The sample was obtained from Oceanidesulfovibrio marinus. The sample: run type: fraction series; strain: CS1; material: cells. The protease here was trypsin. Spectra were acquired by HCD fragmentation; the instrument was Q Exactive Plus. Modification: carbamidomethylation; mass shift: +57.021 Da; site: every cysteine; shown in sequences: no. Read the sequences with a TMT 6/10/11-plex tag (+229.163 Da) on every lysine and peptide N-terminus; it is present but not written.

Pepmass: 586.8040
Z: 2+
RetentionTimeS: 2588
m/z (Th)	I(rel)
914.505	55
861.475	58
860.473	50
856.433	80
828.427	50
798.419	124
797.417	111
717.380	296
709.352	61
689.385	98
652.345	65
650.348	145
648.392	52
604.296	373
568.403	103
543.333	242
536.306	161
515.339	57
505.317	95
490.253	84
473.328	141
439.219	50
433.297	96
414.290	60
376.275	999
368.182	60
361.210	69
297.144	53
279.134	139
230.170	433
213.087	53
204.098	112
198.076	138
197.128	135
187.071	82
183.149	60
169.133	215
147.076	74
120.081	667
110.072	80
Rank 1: VYCGFLGQ
How sure: 0.80
Next best: none
Precursor neutral mass: 1171.593 Da
Peak labels: 120.08 [imm F], 147.08 [y_1], 187.07 [y_2-17], 204.10 [y_2], 230.17 [cleaved tag], 709.35 [b_4], 828.43 [a_5], 856.43 [b_5]